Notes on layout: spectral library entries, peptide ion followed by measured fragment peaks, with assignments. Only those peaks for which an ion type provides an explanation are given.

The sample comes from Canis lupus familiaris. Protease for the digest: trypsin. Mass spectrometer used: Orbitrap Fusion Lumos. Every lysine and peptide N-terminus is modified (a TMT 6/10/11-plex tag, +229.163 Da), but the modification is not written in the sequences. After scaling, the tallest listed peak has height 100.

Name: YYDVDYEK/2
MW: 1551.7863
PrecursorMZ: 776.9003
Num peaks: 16
136.076 5 immonium Y
230.171 100 tag ion
365.240 11 a1
376.277 38 y1
393.235 19 b1
505.320 9 y2
556.299 7 b2
668.385 24 y3
671.328 42 b3
770.396 9 b4
783.416 8 y4
882.484 15 y5
885.424 34 b5
1048.495 5 b6
1160.584 8 y7
1177.531 8 b7
Confidence: 0.99

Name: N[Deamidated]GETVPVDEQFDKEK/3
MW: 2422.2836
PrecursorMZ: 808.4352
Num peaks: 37
187.071 3 internal-GE
230.170 74 tag ion
245.076 3 internal-DE
270.108 6 internal-GET-H2O
288.119 7 internal-GET
312.155 8 internal-PVD
345.197 100 b1
376.276 23 y1
402.219 5 b2
441.200 3 internal-PVDE
487.310 3 y2-H2O
503.266 6 a3
505.319 9 y2
531.261 16 b3
562.839 3 y5²⁺
569.255 3 internal-PVDEQ
604.317 8 a4
614.299 13 b4-H2O
632.310 32 b4
682.382 4 y7-H2O²⁺
703.382 22 a5
713.367 9 b5-H2O
731.377 42 b5
862.577 51 y3
927.503 6 b7
977.604 9 y4
1024.517 11 b14²⁺
1042.527 13 b8
1124.673 9 y5
1171.572 4 b9
1252.731 12 y6
1381.772 29 y7
1496.801 11 y8
1561.722 6 b12
1595.868 4 y9
1692.923 65 y10
2079.103 25 y14
Confidence: 0.99

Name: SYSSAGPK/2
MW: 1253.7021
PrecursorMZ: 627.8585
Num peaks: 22
136.076 8 immonium Y
230.170 100 tag ion
289.208 11 a1
376.276 22 y1
452.271 10 a2
473.329 26 y2
480.267 15 b2
530.351 39 y3
539.304 6 a3
549.287 4 b3-H2O
567.299 15 b3
601.389 18 y4
618.854 18 precursor-H2O²⁺
636.322 6 b4-H2O
654.331 25 b4
688.419 13 y5
697.371 11 a5
707.357 6 b5-H2O
725.368 29 b5
775.453 21 y6
782.389 27 b6
938.513 19 y7
Confidence: 0.99

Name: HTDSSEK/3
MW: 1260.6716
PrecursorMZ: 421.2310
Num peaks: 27
102.055 24 immonium E
110.071 8 immonium H
147.076 7 internal-SS-CO
157.061 7 internal-SS-H2O
175.071 4 internal-SS
184.118 17 b1²⁺
189.087 5 internal-TD-CO
217.081 5 internal-TD
230.170 84 tag ion
234.641 10 b2²⁺
244.157 5 y2-H2O²⁺
283.150 18 b3-H2O²⁺
292.155 21 b3²⁺
339.234 25 a1
367.229 100 b1
376.276 88 y1
468.277 8 b2
487.308 12 y2-H2O
505.319 44 y2
565.292 7 b3-H2O
574.340 7 y3-H2O
583.304 10 b3
592.351 37 y3
642.342 4 a4
652.324 8 b4-H2O
670.338 5 b4
679.380 14 y4
Confidence: 0.98

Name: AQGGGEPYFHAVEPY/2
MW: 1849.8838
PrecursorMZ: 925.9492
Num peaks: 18
110.071 64 immonium H
120.081 15 immonium F
136.076 16 immonium Y
171.113 8 internal-AV
230.170 51 tag ion
261.123 11 y2-H2O
279.134 23 y2
301.208 14 b1
356.171 11 internal-FHA
429.266 16 b2
543.309 12 b4
600.332 26 b5
701.382 23 a6
729.373 100 b6
989.491 60 b8
1108.560 20 a9
1136.560 74 b9
1273.616 26 b10
Confidence: 0.99